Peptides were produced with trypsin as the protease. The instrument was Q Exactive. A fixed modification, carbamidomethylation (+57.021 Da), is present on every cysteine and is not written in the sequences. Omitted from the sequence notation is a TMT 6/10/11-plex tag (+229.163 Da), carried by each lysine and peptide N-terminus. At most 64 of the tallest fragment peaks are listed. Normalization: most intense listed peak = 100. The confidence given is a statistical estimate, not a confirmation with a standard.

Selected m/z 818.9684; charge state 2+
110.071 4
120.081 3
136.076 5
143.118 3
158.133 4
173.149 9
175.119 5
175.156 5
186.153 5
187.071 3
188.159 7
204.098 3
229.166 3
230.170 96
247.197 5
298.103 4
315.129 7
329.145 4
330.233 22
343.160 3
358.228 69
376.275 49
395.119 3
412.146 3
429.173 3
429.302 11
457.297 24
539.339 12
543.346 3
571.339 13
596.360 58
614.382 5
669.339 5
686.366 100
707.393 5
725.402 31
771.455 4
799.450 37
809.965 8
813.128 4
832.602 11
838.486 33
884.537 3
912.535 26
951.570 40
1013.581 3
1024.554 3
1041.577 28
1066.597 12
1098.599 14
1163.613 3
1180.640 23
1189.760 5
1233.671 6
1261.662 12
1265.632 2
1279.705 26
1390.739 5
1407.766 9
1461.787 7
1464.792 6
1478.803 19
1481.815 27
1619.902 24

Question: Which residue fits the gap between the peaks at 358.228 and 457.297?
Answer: gap=99.069; residue=valine (V); residue mass=99.068

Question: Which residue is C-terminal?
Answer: Lysine, written K.

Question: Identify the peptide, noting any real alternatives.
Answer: QVNDILEGYK
How sure: 99%
Alternative assignments: nothing close

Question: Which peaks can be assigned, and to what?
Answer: [(136.076, "imm(Y)"), (187.071, "internal-EG"), (230.170, "whole tag"), (329.145, "internal-VND"), (330.233, "a1"), (343.160, "internal-NDI"), (358.228, "b1"), (376.275, "y1"), (429.302, "a2"), (457.297, "b2"), (539.339, "y2"), (543.346, "a3"), (571.339, "b3"), (596.360, "y3"), (669.339, "b4-NH3"), (686.366, "b4"), (707.393, "y4-H2O"), (725.402, "y4"), (771.455, "a5"), (799.450, "b5"), (809.965, "parent-H2O++"), (838.486, "y5"), (884.537, "a6"), (912.535, "b6"), (951.570, "y6"), (1013.581, "a7"), (1024.554, "b7-NH3"), (1041.577, "b7"), (1066.597, "y7"), (1098.599, "b8"), (1163.613, "y8-NH3"), (1180.640, "y8"), (1233.671, "a9"), (1261.662, "b9"), (1279.705, "y9")]

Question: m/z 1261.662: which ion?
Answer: At m/z 1261.662 the ion is b9, which denotes the first 9 residues (QVNDILEGY), charge 1+.

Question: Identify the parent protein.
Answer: Conserved cytoplasmic protein (ACR79_05280, A0A0H2IDV7), residues 84 to 93; number of other genes with the same peptide: 2.

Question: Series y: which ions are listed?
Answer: y1, y2, y3, y4, y5, y6, y7, y8 and y9.